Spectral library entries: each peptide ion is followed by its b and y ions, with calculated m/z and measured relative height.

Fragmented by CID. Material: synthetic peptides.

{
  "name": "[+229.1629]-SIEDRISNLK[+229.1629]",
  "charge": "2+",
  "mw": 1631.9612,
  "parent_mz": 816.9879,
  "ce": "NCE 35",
  "peak_list": [[317.20, 60, "b(1)"], [376.28, 420, "y(1)"], [402.26, 30, "y(5)^2+"], [430.29, 110, "b(2)"], [472.27, 10, "b(6)^2+"], [480.31, 700, "y(6)^2+"], [489.36, 140, "y(2)"], [515.79, 170, "b(7)^2+"], [537.83, 460, "y(7)^2+"], [559.33, 220, "b(3)"], [572.81, 70, "b(8)^2+"], [602.35, 150, "y(8)^2+"], [603.40, 130, "y(3)"], [629.35, 150, "b(9)^2+"], [658.89, 140, "y(9)^2+"], [674.36, 1000, "b(4)"], [690.43, 210, "y(4)"], [803.52, 320, "y(5)"], [830.46, 90, "b(5)"], [943.54, 140, "b(6)"], [959.62, 900, "y(6)"], [1030.57, 140, "b(7)"], [1074.65, 200, "y(7)"], [1144.62, 70, "b(8)"], [1203.69, 110, "y(8)"], [1257.70, 180, "b(9)"], [1316.77, 130, "y(9)"]]
}

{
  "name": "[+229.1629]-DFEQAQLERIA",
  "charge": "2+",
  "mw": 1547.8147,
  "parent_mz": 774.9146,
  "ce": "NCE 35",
  "peak_list": [[345.20, 210, "b(1)"], [359.24, 130, "y(3)"], [464.76, 50, "y(8)^2+"], [488.28, 40, "y(4)"], [492.27, 110, "b(2)"], [601.37, 70, "y(5)"], [621.31, 310, "b(3)"], [673.85, 1000, "b(9)^2+"], [729.43, 90, "y(6)"], [730.39, 280, "b(10)^2+"], [749.37, 250, "b(4)"], [800.46, 130, "y(7)"], [820.40, 180, "b(5)"], [928.52, 260, "y(8)"], [948.46, 360, "b(6)"], [1057.56, 110, "y(9)"], [1061.55, 150, "b(7)"], [1190.59, 190, "b(8)"], [1204.63, 310, "y(10)"]]
}

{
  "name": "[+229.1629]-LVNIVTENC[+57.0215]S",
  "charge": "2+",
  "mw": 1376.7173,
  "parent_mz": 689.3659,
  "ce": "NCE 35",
  "peak_list": [[266.08, 62, "y(2)"], [343.25, 21, "b(1)"], [380.12, 208, "y(3)"], [442.32, 62, "b(2)"], [509.17, 83, "y(4)"], [556.37, 125, "b(3)"], [610.21, 625, "y(5)"], [669.45, 250, "b(4)"], [709.28, 104, "y(6)"], [768.52, 1000, "b(5)"], [822.37, 42, "y(7)"], [869.57, 271, "b(6)"], [936.41, 62, "y(8)"], [998.61, 479, "b(7)"], [1112.65, 167, "b(8)"]]
}

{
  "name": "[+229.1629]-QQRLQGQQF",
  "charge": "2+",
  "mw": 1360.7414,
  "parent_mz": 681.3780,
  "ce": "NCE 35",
  "peak_list": [[294.14, 46, "y(2)"], [358.23, 169, "b(1)"], [378.24, 31, "b(4)^2+"], [422.20, 15, "y(3)"], [442.27, 231, "b(5)^2+"], [470.78, 92, "b(6)^2+"], [479.22, 77, "y(4)"], [486.29, 108, "b(2)"], [534.81, 369, "b(7)^2+"], [598.84, 1000, "b(8)^2+"], [642.39, 215, "b(3)"], [720.37, 31, "y(6)"], [755.47, 138, "b(4)"], [876.47, 92, "y(7)"], [883.53, 261, "b(5)"], [940.55, 92, "b(6)"], [1004.53, 200, "y(8)"], [1068.61, 231, "b(7)"]]
}

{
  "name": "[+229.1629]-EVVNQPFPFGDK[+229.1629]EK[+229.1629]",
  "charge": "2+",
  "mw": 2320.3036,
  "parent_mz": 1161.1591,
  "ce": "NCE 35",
  "peak_list": [[359.21, 120, "b(1)"], [376.28, 60, "y(1)"], [458.28, 230, "b(2)"], [505.32, 30, "y(2)"], [557.35, 230, "b(3)"], [639.88, 80, "y(7)^2+"], [671.39, 320, "b(4)"], [713.41, 20, "y(8)^2+"], [761.94, 170, "y(9)^2+"], [799.45, 720, "b(5)"], [825.97, 10, "y(10)^2+"], [862.58, 1000, "y(3)"], [882.99, 50, "y(11)^2+"], [896.50, 50, "b(6)"], [909.00, 20, "b(12)^2+"], [932.52, 80, "y(12)^2+"], [973.52, 160, "b(13)^2+"], [977.60, 60, "y(4)"], [982.06, 190, "y(13)^2+"], [1034.62, 210, "y(5)"], [1043.57, 380, "b(7)"], [1181.69, 40, "y(6)"], [1278.75, 700, "y(7)"], [1287.69, 70, "b(9)"], [1344.71, 30, "b(10)"], [1425.81, 80, "y(8)"], [1459.74, 420, "b(11)"], [1522.87, 860, "y(9)"], [1650.93, 20, "y(10)"], [1764.97, 130, "y(11)"], [1817.00, 10, "b(12)"], [1864.04, 70, "y(12)"], [1946.04, 60, "b(13)"], [1963.11, 40, "y(13)"]]
}

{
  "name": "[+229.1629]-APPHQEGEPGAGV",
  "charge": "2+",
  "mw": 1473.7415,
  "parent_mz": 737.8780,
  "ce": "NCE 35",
  "peak_list": [[301.21, 70, "b(1)"], [303.17, 20, "y(4)"], [398.26, 10, "b(2)"], [400.22, 610, "y(5)"], [445.24, 60, "b(6)^2+"], [473.75, 30, "b(7)^2+"], [529.26, 40, "y(6)"], [538.27, 420, "b(8)^2+"], [539.25, 50, "y(11)^2+"], [586.28, 60, "y(7)"], [587.78, 40, "y(12)^2+"], [615.31, 210, "b(10)^2+"], [632.37, 110, "b(4)"], [650.83, 360, "b(11)^2+"], [679.34, 320, "b(12)^2+"], [715.33, 60, "y(8)"], [760.43, 70, "b(5)"], [843.38, 50, "y(9)"], [889.47, 90, "b(6)"], [946.49, 30, "b(7)"], [980.44, 20, "y(10)"], [1075.54, 1000, "b(8)"], [1077.50, 100, "y(11)"], [1174.55, 90, "y(12)"]]
}

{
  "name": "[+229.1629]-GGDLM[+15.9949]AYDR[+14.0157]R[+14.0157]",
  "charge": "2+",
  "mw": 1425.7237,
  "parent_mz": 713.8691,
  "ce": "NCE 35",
  "peak_list": [[287.19, 10, "b(1)"], [344.21, 20, "b(2)"], [359.25, 700, "y(2)"], [459.24, 800, "b(3)"], [474.28, 10, "y(3)"], [484.75, 120, "y(7)^2+"], [542.27, 10, "y(8)^2+"], [572.32, 50, "b(4)"], [619.81, 90, "b(9)^2+"], [637.34, 40, "y(4)"], [790.40, 20, "b(6)"], [855.41, 10, "y(6)"], [953.46, 30, "b(7)"], [968.50, 280, "y(7)"], [1068.49, 1000, "b(8)"], [1238.60, 220, "b(9)"]]
}

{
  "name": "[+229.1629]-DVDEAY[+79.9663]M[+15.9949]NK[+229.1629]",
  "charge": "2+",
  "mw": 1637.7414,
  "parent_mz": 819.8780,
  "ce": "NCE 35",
  "peak_list": [[345.20, 250, "b(1)"], [376.28, 170, "y(1)"], [444.27, 150, "b(2)"], [476.21, 10, "y(5)^2+"], [490.32, 80, "y(2)"], [559.29, 1000, "b(3)"], [598.25, 10, "y(7)^2+"], [637.35, 40, "y(3)"], [647.78, 20, "y(8)^2+"], [688.34, 240, "b(4)"], [759.37, 160, "b(5)"], [880.38, 60, "y(4)"], [951.42, 160, "y(5)"], [1002.40, 110, "b(6)"], [1080.46, 60, "y(6)"], [1149.44, 80, "b(7)"], [1195.49, 120, "y(7)"], [1263.48, 100, "b(8)"], [1294.56, 130, "y(8)"]]
}

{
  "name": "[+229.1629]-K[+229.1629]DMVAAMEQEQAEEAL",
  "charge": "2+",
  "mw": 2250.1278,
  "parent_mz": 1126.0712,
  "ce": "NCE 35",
  "peak_list": [[587.43, 40, "b(1)"], [660.32, 10, "y(6)"], [667.86, 70, "b(8)^2+"], [702.46, 160, "b(2)"], [731.89, 100, "b(9)^2+"], [789.36, 10, "y(7)"], [796.41, 180, "b(10)^2+"], [833.50, 40, "b(3)"], [860.44, 420, "b(11)^2+"], [895.96, 450, "b(12)^2+"], [917.42, 20, "y(8)"], [932.56, 130, "b(4)"], [960.48, 610, "b(13)^2+"], [1003.60, 140, "b(5)"], [1025.01, 1000, "b(14)^2+"], [1046.46, 50, "y(9)"], [1060.52, 900, "b(15)^2+"], [1074.64, 120, "b(6)"], [1177.50, 20, "y(10)"], [1205.68, 90, "b(7)"], [1319.58, 10, "y(12)"], [1334.72, 130, "b(8)"], [1418.65, 10, "y(13)"], [1462.78, 70, "b(9)"], [1591.82, 80, "b(10)"], [1719.88, 30, "b(11)"], [1790.92, 10, "b(12)"]]
}

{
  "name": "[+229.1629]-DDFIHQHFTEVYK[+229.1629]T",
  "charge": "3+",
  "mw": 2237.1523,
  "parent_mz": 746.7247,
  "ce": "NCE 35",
  "peak_list": [[345.20, 429, "b(1)"], [429.22, 143, "b(5)^2+"], [460.22, 306, "b(2)"], [477.32, 245, "y(2)"], [485.28, 41, "y(6)^2+"], [493.25, 449, "b(6)^2+"], [558.81, 61, "y(7)^2+"], [561.78, 674, "b(7)^2+"], [607.29, 265, "b(3)"], [627.34, 388, "y(8)^2+"], [635.31, 653, "b(8)^2+"], [640.39, 755, "y(3)"], [685.84, 82, "b(9)^2+"], [691.37, 224, "y(9)^2+"], [720.38, 816, "b(4)"], [739.46, 224, "y(4)"], [750.36, 122, "b(10)^2+"], [759.90, 82, "y(10)^2+"], [799.89, 612, "b(11)^2+"], [816.44, 122, "y(11)^2+"], [857.44, 510, "b(5)"], [868.50, 347, "y(5)"], [881.43, 306, "b(12)^2+"], [889.97, 286, "y(12)^2+"], [947.49, 347, "y(13)^2+"], [969.55, 1000, "y(6)"], [985.49, 551, "b(6)"], [1116.61, 388, "y(7)"], [1122.55, 20, "b(7)"], [1253.67, 143, "y(8)"]]
}

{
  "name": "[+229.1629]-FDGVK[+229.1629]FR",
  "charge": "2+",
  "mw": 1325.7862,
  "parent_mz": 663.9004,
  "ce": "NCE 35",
  "peak_list": [[322.19, 20, "y(2)"], [377.24, 80, "b(1)"], [418.27, 870, "y(5)^2+"], [475.78, 30, "y(6)^2+"], [492.27, 1000, "b(2)"], [503.31, 70, "b(5)^2+"], [549.29, 60, "b(3)"], [576.84, 210, "b(6)^2+"], [648.36, 50, "b(4)"], [679.45, 90, "y(3)"], [778.51, 20, "y(4)"], [835.54, 830, "y(5)"], [950.56, 110, "y(6)"], [1005.61, 40, "b(5)"], [1152.68, 130, "b(6)"]]
}

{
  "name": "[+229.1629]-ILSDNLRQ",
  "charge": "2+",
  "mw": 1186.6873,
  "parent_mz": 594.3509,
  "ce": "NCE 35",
  "peak_list": [[303.18, 10, "y(2)"], [343.25, 100, "b(1)"], [366.69, 10, "y(6)^2+"], [416.26, 10, "y(3)"], [456.34, 70, "b(2)"], [521.32, 280, "b(7)^2+"], [530.30, 1000, "y(4)"], [543.37, 40, "b(3)"], [645.33, 20, "y(5)"], [658.40, 420, "b(4)"], [732.36, 70, "y(6)"], [772.44, 90, "b(5)"], [845.45, 180, "y(7)"], [885.52, 70, "b(6)"]]
}

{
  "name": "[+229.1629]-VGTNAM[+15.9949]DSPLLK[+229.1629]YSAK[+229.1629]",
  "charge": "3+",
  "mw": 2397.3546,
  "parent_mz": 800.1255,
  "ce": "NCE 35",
  "peak_list": [[329.24, 40, "b(1)"], [376.28, 40, "y(1)"], [386.26, 10, "b(2)"], [447.31, 40, "y(2)"], [487.31, 10, "b(3)"], [527.84, 50, "y(5)^2+"], [534.34, 90, "y(3)"], [584.38, 60, "y(6)^2+"], [601.35, 30, "b(4)"], [640.92, 10, "y(7)^2+"], [672.39, 30, "b(5)"], [689.45, 120, "y(8)^2+"], [697.41, 130, "y(4)"], [732.96, 1000, "y(9)^2+"], [790.48, 30, "y(10)^2+"], [819.42, 70, "b(6)"], [851.48, 50, "b(12)^2+"], [863.99, 20, "y(11)^2+"], [899.51, 40, "y(12)^2+"], [933.02, 80, "b(13)^2+"], [934.45, 210, "b(7)"], [956.53, 20, "y(13)^2+"], [976.53, 30, "b(14)^2+"], [1007.06, 20, "y(14)^2+"], [1012.05, 40, "b(15)^2+"], [1021.48, 30, "b(8)"], [1035.57, 110, "y(15)^2+"], [1054.67, 60, "y(5)"], [1167.75, 30, "y(6)"], [1231.62, 10, "b(10)"], [1280.83, 10, "y(7)"], [1344.70, 10, "b(11)"], [1377.89, 10, "y(8)"]]
}